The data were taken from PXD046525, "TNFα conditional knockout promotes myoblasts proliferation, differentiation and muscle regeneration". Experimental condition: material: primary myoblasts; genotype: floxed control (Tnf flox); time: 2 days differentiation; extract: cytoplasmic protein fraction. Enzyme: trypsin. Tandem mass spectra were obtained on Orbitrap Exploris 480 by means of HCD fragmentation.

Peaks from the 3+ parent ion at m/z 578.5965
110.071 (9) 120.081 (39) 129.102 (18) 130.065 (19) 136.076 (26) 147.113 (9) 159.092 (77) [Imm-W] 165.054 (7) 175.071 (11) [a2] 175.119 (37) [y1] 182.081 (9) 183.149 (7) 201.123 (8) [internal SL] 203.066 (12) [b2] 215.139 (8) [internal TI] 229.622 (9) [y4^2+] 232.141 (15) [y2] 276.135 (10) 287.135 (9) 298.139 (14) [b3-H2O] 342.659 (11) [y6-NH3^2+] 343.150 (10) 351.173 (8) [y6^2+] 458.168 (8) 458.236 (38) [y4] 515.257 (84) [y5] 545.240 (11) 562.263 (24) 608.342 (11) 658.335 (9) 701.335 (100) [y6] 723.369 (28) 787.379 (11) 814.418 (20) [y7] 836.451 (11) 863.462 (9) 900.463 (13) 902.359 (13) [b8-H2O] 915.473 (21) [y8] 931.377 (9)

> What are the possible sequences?
DSLEDC[+57.0215]VTIWGPEGR (confidence 0.99)

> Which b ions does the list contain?
b2.

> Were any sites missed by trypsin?
There are none.

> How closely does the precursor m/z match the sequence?
The mass error is -2.9 ppm, as the calculated m/z is 578.5982.